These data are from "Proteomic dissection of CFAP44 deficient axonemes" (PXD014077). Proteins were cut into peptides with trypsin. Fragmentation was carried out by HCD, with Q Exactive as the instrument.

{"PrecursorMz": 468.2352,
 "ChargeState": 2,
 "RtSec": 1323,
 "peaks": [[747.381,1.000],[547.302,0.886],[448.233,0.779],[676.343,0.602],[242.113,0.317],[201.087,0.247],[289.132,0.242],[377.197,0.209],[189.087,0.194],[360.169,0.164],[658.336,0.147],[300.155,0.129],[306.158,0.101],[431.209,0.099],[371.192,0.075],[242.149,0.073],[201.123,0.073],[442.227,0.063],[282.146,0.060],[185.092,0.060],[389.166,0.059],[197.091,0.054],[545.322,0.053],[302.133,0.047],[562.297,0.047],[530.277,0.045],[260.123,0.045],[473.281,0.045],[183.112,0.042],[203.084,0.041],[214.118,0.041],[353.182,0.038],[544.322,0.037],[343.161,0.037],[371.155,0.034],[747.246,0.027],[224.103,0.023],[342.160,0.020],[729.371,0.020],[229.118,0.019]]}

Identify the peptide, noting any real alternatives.
STAEVAAMR, probability 99%

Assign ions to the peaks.
747.381 y7; 547.302 y5; 448.233 y4; 676.343 y6; 242.113 b3-18; 201.087 int(AE); 289.132 y2-17; 377.197 y3; 189.087 b2; 360.169 y3-17; 658.336 y6-18; 300.155 int(AEV); 306.158 y2; 431.209 y4-17; 371.192 int(AEVA); 242.149 int(VAA); 201.123 int(EV-28); 282.146 int(AEV-18); 389.166 b4; 302.133 int(TAE); 530.277 y5-17; 260.123 b3; 203.084 int(AM); 371.155 b4-18; 729.371 y7-18; 229.118 int(EV)

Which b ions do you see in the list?
b2, b3 and b4.